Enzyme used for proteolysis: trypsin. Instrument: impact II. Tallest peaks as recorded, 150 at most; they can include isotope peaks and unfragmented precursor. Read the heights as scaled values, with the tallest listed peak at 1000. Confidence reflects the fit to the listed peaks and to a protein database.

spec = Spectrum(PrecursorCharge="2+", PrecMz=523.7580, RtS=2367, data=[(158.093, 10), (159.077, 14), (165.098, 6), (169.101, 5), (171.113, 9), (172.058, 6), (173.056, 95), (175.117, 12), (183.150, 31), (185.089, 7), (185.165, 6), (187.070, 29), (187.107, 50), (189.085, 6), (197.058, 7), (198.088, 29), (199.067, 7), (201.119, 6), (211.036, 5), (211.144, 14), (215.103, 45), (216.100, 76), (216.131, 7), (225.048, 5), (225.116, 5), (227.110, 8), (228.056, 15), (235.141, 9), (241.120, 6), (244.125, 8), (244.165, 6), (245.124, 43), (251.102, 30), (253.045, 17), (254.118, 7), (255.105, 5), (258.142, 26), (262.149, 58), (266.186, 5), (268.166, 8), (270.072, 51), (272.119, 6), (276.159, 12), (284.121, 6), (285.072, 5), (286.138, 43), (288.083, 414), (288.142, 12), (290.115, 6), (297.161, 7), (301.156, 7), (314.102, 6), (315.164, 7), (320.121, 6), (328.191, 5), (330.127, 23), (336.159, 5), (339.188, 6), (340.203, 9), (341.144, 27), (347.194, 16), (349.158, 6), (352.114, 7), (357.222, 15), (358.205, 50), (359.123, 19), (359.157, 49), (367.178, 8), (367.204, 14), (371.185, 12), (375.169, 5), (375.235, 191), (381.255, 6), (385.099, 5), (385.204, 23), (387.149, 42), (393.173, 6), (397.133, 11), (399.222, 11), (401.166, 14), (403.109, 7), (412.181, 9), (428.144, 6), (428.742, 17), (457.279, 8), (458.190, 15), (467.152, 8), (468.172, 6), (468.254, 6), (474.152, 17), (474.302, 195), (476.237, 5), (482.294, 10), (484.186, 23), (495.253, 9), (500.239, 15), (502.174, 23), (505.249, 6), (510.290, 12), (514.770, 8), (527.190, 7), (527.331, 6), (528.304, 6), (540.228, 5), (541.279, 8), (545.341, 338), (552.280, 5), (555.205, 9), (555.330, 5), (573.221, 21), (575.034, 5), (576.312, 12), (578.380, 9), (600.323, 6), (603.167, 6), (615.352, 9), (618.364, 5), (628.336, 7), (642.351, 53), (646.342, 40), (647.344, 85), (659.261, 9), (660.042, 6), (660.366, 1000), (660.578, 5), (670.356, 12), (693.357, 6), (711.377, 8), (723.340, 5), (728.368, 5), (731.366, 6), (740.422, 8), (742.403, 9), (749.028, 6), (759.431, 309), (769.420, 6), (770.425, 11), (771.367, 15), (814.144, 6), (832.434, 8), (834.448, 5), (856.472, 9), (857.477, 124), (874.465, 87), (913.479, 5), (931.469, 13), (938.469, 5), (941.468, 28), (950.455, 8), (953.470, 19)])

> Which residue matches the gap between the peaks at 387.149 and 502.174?
A residue mass of 115.027, that of aspartate (D), matches the observed gap of 115.025.

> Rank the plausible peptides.
DGDVDAVLSR
Estimated confidence: 0.99

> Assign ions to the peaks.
{"660.37": "y(6)", "288.08": "b(3)", "545.34": "y(5)", "759.43": "y(7)", "474.30": "y(4)", "375.24": "y(3)", "173.06": "b(2)", "874.47": "y(8)", "262.15": "y(2)", "642.35": "y(6)-H2O", "270.07": "b(3)-H2O", "187.11": "internal DV-CO", "358.21": "y(3)-NH3", "359.16": "a(4)", "215.10": "internal DV", "245.12": "y(2)-NH3", "286.14": "internal VDA", "387.15": "b(4)", "187.07": "internal DA", "385.20": "internal VDAV", "330.13": "internal DVD", "502.17": "b(5)", "573.22": "b(6)", "357.22": "y(3)-H2O", "159.08": "internal DA-CO", "401.17": "internal DVDA", "931.47": "y(9)", "175.12": "y(1)", "399.22": "internal DAVL", "158.09": "y(1)-NH3", "171.11": "internal AV", "742.40": "y(7)-NH3", "555.21": "b(6)-H2O", "457.28": "y(4)-NH3", "528.30": "y(5)-NH3", "527.33": "y(5)-H2O", "913.48": "y(9)-H2O"}